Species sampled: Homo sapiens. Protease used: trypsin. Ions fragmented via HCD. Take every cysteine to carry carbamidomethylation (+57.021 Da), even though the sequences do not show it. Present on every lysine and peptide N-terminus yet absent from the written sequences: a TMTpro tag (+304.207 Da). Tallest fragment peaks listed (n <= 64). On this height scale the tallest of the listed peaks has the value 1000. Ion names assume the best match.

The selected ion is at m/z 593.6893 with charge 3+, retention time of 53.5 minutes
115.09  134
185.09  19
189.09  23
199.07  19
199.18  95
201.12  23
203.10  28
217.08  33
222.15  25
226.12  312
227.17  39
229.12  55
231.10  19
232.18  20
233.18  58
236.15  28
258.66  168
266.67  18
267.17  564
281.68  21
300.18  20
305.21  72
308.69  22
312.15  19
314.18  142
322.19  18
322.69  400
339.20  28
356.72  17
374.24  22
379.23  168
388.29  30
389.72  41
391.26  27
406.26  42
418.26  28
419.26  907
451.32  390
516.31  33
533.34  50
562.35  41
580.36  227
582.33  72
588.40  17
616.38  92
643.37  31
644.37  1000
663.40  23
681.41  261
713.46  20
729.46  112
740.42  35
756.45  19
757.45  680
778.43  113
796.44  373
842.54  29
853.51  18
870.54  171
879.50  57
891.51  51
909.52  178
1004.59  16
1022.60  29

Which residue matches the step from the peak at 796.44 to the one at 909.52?
The spacing of 113.08 matches leucine or isoleucine (L/I), whose residue mass is 113.08.

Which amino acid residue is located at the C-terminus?
It is lysine (K).

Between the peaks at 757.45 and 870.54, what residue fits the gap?
Gap: 113.09 | Match: leucine or isoleucine (L/I) | Residue mass: 113.08

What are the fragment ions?
644.37 b3+
419.26 b1+
757.45 b4+
451.32 y1+
796.44 y4+
226.12 int PQ
681.41 y3+
580.36 y2+
909.52 y5+
870.54 b5+
778.43 y4-H2O+
729.46 a4+
199.18 int LI-CO
305.21 whole tag
229.12 int ID
891.51 y5-H2O+
562.35 y2-H2O+
389.72 y4-H2O++
227.17 int LI
740.42 b4-NH3+
217.08 int DT
516.31 b2+
1022.60 y6+
842.54 a5+
339.20 int PQL
203.10 int TE-CO
391.26 a1+
663.40 y3-H2O+
189.09 int DT-CO
201.12 int ID-CO
281.68 y2-H2O++
199.07 int DT-H2O
231.10 int TE
853.51 b5-NH3+
1004.59 y6-H2O+

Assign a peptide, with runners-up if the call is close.
NPQLIIDTEK, probability 0.99

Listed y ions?
y1, y2, y3, y4, y5 and y6.